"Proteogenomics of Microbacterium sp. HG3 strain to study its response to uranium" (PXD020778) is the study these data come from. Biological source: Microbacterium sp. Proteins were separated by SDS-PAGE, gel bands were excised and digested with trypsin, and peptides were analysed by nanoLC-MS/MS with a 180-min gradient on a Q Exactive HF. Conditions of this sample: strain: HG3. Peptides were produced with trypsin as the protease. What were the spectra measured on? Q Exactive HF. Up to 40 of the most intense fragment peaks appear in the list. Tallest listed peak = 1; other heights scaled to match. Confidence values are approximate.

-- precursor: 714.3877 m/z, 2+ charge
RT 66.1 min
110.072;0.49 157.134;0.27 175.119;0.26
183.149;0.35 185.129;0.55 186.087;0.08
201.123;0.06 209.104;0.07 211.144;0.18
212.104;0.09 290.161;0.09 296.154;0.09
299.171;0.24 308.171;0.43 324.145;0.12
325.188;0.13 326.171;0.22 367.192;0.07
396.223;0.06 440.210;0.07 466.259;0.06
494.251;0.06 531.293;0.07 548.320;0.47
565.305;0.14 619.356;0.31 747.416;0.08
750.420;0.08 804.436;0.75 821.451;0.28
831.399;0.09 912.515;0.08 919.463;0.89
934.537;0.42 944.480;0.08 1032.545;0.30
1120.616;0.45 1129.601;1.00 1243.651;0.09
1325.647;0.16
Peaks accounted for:
m/z 175.119: y1
m/z 548.320: y4
m/z 619.356: y5
m/z 747.416: y6
m/z 804.436: y7
m/z 919.463: y8
m/z 1032.545: y9
m/z 1129.601: y10
m/z 565.305: y10++
m/z 1243.651: y11
m/z 185.129: b2
m/z 299.171: b3
m/z 396.223: b4
m/z 531.293: y4-NH3
m/z 157.134: a2
m/z 183.149: internal PL-CO
m/z 186.087: internal AN
m/z 211.144: internal PL
m/z 212.104: internal NP
m/z 325.188: internal NPL
m/z 326.171: internal PLD
Putative peptide: LANPLDGQAPYLR, very high
Molecular formula: C64H102N18O19
Theoretical neutral mass: 1426.7569 Da
Explained intensity: 67%
Protein match: Phenylalanine--tRNA ligase beta subunit (pheT, A0AAJ5VDG8)
Measured neutral mass: 1426.761 Da
Residues the ladder does not order: L1-A2, P10-L12
Probable co-eluting peptide: VAHWLAAYELVR (2+, m/z 714.39): b3 308.171, b4 494.251, y6 750.420, y7 821.451, y8 934.537, y9 1120.616